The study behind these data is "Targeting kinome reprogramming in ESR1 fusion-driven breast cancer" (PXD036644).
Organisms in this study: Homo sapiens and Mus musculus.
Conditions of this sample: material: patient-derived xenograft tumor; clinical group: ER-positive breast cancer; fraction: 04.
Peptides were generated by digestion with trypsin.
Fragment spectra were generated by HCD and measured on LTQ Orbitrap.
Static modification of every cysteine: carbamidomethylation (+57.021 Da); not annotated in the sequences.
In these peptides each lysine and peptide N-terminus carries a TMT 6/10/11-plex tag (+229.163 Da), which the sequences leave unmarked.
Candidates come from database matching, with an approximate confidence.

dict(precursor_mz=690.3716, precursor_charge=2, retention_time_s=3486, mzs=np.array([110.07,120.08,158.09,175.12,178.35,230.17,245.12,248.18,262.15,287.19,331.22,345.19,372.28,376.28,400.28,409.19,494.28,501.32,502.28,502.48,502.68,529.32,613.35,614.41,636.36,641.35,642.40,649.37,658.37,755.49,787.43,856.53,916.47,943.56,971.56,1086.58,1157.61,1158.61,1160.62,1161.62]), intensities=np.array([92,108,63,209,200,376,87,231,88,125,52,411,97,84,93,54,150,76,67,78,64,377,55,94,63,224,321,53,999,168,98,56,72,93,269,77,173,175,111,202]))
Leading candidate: GIEILTDM(ox)SR
Reliability: possible
Other possibilities: GLEILTDM(ox)SR, possible
Explained peaks for the leading candidate: {"158.09": "y1-NH3+", "175.12": "y1+", "230.17": "cleaved tag", "245.12": "y2-NH3+", "262.15": "y2+", "287.19": "b1+", "345.19": "y3-CH4SO+", "372.28": "a2+", "400.28": "b2+", "409.19": "y3+", "501.32": "a3+", "529.32": "b3+", "614.41": "a4+", "642.40": "b4+", "658.37": "parent-CH4SO++", "755.49": "b5+", "787.43": "y7-CH4SO+", "856.53": "b6+", "916.47": "y8-CH4SO+", "943.56": "a7+", "971.56": "b7+"}